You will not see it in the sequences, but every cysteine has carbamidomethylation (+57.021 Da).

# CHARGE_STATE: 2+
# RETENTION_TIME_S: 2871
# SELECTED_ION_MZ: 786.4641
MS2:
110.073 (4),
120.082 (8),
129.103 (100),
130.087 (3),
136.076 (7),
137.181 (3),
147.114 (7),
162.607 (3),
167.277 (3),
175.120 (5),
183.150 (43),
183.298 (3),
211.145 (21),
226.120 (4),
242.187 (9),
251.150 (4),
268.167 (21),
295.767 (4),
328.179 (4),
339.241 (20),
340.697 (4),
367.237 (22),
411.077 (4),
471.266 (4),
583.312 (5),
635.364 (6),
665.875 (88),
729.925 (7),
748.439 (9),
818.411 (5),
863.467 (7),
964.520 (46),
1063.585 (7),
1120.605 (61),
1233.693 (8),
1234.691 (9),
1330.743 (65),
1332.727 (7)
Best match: LKPLGVTDLFNQVK (0.99)
Modified residues: none; Theoretical neutral mass: 1570.9083 Da; Error: +3.4 ppm; Intensity explained: 89%; Cleavages seen: 9 of 13; Observed mass: 1570.914 Da; Order not shown by the fragments: L9-V13
Assignments: 120.082 is imm F, 129.103 is y1-H2O, 130.087 is y1-NH3, 147.114 is y1, 183.150 is int PL-CO, 211.145 is int PL, 242.187 is b2, 268.167 is int PLG, 339.241 is b3, 367.237 is int PLGV, 583.312 is int PLGVTD, 665.875 is y12^2, 729.925 is y13^2, 748.439 is y6, 863.467 is y7, 964.520 is y8, 1063.585 is y9, 1120.605 is y10, 1233.693 is y11, 1234.691 is y11+i, 1330.743 is y12

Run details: Biological source: Homo sapiens. The experiment used HCD for fragmentation.